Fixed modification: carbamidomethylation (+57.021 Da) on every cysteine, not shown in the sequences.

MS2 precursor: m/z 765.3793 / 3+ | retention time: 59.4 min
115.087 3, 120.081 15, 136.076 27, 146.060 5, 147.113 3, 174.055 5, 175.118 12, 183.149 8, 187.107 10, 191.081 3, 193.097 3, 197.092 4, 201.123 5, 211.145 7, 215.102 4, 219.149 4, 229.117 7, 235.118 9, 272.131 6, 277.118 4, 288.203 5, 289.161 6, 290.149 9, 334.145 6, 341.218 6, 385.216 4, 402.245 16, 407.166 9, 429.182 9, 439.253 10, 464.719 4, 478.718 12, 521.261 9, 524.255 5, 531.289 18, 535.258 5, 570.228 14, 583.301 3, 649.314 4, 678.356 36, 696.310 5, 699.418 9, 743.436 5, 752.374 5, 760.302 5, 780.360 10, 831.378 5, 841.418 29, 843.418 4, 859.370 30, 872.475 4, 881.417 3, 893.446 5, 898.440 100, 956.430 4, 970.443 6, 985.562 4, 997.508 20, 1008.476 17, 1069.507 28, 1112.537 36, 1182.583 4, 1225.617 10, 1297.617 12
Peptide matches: {"VW(kyn)PHGDYPLIDVGYFELNR": "85%"}
PTMs: oxidation to kynurenine on W2; Elemental formula: C108H152N26O30; Precursor error: -0.3 ppm; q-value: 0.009
Fragment annotation:
y(1): 175.118
y(2): 289.161
y(3): 402.245
y(4): 531.289
y(5): 678.356
y(6): 841.418
y(7): 898.440
y(8): 997.508
y(9): 1112.537
y(10): 1225.617
b(2): 290.149
b(4): 524.255
b(6): 696.310
b(7): 859.370
b(8): 956.430
b(8) 2+: 478.718
b(9): 1069.507
b(9) 2+: 535.258
b(10): 1182.583
b(11): 1297.617
b(11) 2+: 649.314
y(2)-NH3: 272.131
y(3)-NH3: 385.216
y(7)-NH3: 881.417
a(7): 831.378
PL-CO internal: 183.149
DV-CO internal: 187.107
ID-CO internal: 201.123
PL internal: 211.145
DV internal: 215.102
ID internal: 229.117
PH internal: 235.118
FE internal: 277.118
PHGD internal: 407.166
PLID internal: 439.253
PHGDY internal: 570.228
Imm-F: 120.081
Imm-Y: 136.076

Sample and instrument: Digestion enzyme: trypsin. Instrument = Q Exactive; fragmentation = HCD.